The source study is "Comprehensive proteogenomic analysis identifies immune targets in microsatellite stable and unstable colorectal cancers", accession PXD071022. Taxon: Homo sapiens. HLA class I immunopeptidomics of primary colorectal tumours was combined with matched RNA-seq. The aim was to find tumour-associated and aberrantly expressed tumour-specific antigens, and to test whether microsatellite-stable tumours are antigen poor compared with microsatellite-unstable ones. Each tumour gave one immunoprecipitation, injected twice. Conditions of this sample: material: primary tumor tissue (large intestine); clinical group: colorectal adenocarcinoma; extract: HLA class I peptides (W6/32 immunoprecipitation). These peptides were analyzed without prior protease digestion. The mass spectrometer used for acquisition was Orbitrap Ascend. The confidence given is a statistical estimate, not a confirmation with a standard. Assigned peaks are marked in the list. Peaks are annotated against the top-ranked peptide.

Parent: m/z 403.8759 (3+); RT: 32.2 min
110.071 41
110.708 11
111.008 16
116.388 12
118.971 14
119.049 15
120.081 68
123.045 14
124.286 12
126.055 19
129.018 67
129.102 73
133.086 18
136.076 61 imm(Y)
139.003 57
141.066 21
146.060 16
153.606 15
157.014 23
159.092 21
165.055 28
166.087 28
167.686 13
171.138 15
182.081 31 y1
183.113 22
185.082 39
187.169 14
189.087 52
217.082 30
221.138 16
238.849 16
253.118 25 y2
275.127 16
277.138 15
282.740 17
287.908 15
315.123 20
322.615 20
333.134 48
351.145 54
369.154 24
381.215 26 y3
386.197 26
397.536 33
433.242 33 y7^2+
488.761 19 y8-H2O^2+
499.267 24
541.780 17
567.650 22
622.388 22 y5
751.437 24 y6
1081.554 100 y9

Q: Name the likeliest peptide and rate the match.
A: GASENELKKAY
How sure: 0.99

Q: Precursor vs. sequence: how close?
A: The calculated value is m/z 403.8752, and the resulting error is +1.8 ppm.

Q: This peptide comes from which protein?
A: DnaJ homolog subfamily A member 2 (DNAJA2, O60884), residues 18 to 28.

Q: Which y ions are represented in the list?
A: y1, y2, y3, y5, y6, y7 and y9.

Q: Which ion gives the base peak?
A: The ion y9 accounts for m/z 1081.554: the last 9 residues (SENELKKAY), charge 1+.